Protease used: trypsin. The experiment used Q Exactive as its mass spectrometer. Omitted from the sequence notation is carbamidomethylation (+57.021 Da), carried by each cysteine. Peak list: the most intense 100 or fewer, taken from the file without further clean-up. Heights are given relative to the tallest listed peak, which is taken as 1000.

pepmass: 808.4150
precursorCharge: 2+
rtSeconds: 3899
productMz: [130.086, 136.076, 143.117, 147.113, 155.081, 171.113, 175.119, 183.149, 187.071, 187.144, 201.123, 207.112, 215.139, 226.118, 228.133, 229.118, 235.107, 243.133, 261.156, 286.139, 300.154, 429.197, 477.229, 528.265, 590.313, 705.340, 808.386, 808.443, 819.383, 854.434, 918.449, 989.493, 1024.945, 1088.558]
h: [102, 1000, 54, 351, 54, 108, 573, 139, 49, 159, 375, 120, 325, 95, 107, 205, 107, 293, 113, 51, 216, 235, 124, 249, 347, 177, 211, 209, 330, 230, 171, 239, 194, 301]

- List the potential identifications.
  ADIEVVAVNDLTDNK
Reliability: 0.99

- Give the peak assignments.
  - int(DI-CO), 201.123
- y1, 147.113
- y5, 590.313
- y7, 819.383
- int(LT), 215.139
- y10, 1088.558
- int(IE), 243.133
- b5, 528.265
- y9, 989.493
- b4, 429.197
- b3, 300.154
- int(DI), 229.118
- y6, 705.340
- y8, 918.449
- int(LT-CO), 187.144
- y4, 477.229
- y2, 261.156
- int(VA), 171.113
- y1-NH3, 130.086
- int(VA-CO), 143.117
- b2, 187.071

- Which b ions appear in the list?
  b2, b3, b4 and b5.

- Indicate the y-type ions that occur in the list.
  y1, y2, y4, y5, y6, y7, y8, y9 and y10.